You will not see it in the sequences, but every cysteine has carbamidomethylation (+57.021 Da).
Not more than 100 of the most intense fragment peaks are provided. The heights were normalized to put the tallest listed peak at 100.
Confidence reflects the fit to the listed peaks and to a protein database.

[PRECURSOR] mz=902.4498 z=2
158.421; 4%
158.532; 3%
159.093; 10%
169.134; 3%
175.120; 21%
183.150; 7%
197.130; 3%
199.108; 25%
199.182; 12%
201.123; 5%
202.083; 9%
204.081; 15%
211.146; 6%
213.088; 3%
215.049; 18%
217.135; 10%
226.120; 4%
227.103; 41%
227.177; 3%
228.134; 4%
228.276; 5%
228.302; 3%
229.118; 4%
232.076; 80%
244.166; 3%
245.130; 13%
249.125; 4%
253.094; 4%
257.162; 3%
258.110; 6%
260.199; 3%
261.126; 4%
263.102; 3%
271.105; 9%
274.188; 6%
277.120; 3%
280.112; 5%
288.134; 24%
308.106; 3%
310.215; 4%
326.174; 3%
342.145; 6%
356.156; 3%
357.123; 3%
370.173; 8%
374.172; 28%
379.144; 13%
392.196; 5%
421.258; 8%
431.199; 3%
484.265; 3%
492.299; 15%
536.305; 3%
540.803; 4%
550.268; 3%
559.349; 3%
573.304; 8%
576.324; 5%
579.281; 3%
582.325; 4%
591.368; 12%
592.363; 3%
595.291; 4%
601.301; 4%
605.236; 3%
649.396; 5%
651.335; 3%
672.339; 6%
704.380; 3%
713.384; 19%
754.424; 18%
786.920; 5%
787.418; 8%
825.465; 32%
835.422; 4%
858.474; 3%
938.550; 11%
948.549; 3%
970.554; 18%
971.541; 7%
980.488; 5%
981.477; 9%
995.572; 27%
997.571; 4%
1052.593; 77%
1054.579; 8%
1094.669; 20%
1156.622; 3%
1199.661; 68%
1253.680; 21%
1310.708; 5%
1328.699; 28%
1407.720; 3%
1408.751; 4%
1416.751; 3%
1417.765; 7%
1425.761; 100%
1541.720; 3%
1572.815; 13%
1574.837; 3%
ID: ACFPEFGGLAYVAFVR
ID confidence: 0.99
Modified residues: only the fixed ones
Elemental formula: C86H122N20O21S
Calculated mass: 1802.8814 Da
Mass error: +2.0 ppm
Backbone bonds with an ion: 14 of 15
From protein: Transferrin-like domain-containing protein (A0A8R2AJ17)
Position in protein: 491-506
Organism: Bombyx mori
Order not shown by the fragments: A1-C2
Peak assignments: 175.120 is y(1), 199.108 is PE-CO internal, 204.081 is a(2), 217.135 is FP-CO internal, 227.103 is PE internal, 228.134 is GGL internal, 232.076 is b(2), 245.130 is FP internal, 249.125 is EF-CO internal, 257.162 is y(2)-NH3, 274.188 is y(2), 277.120 is EF internal, 280.112 is CF-CO internal, 308.106 is CF internal, 374.172 is FPE internal, 379.144 is b(3), 421.258 is y(3), 492.299 is y(4), 591.368 is y(5), 601.301 is PEFGGL internal, 605.236 is b(5), 704.380 is y(13)-H2O²⁺, 713.384 is y(13)²⁺, 754.424 is y(6), 786.920 is y(14)²⁺, 787.418 is y(14)²⁺ isotope, 825.465 is y(7), 938.550 is y(8), 995.572 is y(9), 1052.593 is y(10), 1199.661 is y(11), 1310.708 is y(12)-H2O, 1328.699 is y(12), 1425.761 is y(13), 1572.815 is y(14)

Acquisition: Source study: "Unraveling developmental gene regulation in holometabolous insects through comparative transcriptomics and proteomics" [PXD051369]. Material from Bombyx mori was analysed. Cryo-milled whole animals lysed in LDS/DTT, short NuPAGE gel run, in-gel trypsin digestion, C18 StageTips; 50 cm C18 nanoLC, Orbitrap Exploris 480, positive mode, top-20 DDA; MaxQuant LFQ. Conditions of this sample: material: whole animal; time: pupa, day 3 post-pupation; stage: pupa. Digestion enzyme: trypsin. The measurements used Orbitrap Exploris 480 as the mass spectrometer and HCD for fragmentation.